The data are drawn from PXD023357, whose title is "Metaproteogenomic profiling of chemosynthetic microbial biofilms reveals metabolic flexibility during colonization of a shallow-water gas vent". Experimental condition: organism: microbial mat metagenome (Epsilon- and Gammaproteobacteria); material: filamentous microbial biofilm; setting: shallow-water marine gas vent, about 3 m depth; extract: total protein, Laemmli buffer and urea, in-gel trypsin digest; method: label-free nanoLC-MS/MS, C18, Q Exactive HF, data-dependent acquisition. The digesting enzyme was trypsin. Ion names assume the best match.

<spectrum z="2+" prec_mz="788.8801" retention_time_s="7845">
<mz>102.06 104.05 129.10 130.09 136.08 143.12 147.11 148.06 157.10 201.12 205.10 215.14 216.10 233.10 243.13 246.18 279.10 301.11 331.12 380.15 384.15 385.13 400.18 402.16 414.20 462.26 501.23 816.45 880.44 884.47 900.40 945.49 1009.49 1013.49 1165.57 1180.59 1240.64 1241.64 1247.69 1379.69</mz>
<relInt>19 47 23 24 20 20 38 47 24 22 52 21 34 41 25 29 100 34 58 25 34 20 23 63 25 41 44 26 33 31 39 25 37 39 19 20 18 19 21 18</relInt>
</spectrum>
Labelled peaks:
- y1, 148.06
- y2, 279.10
- y3, 380.15
- b2, 216.10
- b3, 331.12
- b4, 402.16
- b5, 501.23
- b9, 900.40
- b10, 1013.49
- b4-H2O, 384.15
- b4-NH3, 385.13
- b12-NH3, 1180.59
- int. TM-CO, 205.10
- int. TM, 233.10
- int. NDA, 301.11
- int. NDAV, 400.18
- int. DGQL, 414.20
- imm E, 102.06
- imm M, 104.05
Matches:
1) TNDAVVDGQLLATME (near certain, 99%)
Mods: none | Chemical formula: C65H109N17O26S | Calculated monoisotopic mass: 1575.7450 Da | Error: +0.4 ppm | Matched intensity: 59% | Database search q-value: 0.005 | Observed mass: 1575.746 Da | Specificity: one end was not made by the enzyme | Residues whose order the peaks leave open: T1-N2, V6-Q9, L11-A12